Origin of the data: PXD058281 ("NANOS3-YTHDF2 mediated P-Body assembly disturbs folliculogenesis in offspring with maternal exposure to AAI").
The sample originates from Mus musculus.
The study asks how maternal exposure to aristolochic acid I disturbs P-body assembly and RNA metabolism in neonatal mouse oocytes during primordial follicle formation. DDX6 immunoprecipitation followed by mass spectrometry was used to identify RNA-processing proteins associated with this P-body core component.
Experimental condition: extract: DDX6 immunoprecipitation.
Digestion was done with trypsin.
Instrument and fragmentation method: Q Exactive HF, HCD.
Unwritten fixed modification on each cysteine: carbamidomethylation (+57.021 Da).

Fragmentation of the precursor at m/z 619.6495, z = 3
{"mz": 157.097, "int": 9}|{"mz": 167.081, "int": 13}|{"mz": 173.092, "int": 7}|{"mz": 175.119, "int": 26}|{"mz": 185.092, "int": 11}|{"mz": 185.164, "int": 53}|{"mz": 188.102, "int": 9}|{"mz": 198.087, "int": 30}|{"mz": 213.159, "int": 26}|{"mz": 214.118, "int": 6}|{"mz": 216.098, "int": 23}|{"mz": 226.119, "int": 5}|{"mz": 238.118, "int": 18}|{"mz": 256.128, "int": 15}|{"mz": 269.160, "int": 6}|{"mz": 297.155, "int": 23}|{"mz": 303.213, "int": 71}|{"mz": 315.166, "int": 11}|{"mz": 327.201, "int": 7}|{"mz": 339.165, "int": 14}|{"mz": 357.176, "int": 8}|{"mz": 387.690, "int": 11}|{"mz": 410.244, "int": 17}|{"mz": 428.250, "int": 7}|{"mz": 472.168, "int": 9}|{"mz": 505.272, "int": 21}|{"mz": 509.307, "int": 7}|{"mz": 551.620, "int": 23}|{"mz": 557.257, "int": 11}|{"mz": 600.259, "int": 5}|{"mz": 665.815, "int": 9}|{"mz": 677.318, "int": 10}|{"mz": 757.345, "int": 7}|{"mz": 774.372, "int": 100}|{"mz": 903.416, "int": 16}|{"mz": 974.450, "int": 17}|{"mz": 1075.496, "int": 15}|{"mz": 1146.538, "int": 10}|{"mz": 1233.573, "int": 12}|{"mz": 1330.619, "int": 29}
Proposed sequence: LVNTVPSATAEPGDSDKR
Certainty: confident, 99%
Elemental formula: C77H129N23O30
Calculated monoisotopic mass: 1855.9276 Da
Intensity explained: 93%
Bonds covered: 14 of 17
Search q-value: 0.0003
Species: Mus musculus
Neutral mass: 1855.927 Da
Order not shown by the fragments: L1-V2, G13-D14, S15-D16
Explained peaks: y7 774.37, y2 303.21, a2 185.16, internal NT-H2O 198.09, y13 1330.62, y1 175.12, b2 213.16, internal VNT-H2O 297.16, internal NT 216.10, y4 505.27, internal PSA-H2O 238.12, y9 974.45, y8 903.42, y10 1075.50, internal PSA 256.13, y6++ 339.17, internal PS-H2O 167.08, y12 1233.57, internal PS 185.09, internal PSATAE 557.26, y7++ 387.69, internal VNT 315.17, y11 1146.54, y6 677.32, internal PS-CO 157.10, internal PGDSD 472.17, internal NT-CO 188.10, y13++ 665.82, internal PSAT 357.18, b4 428.25, internal AT 173.09, b5-H2O 509.31, y7-NH3 757.35, b3 327.20, internal VN 214.12, internal PGDSDK 600.26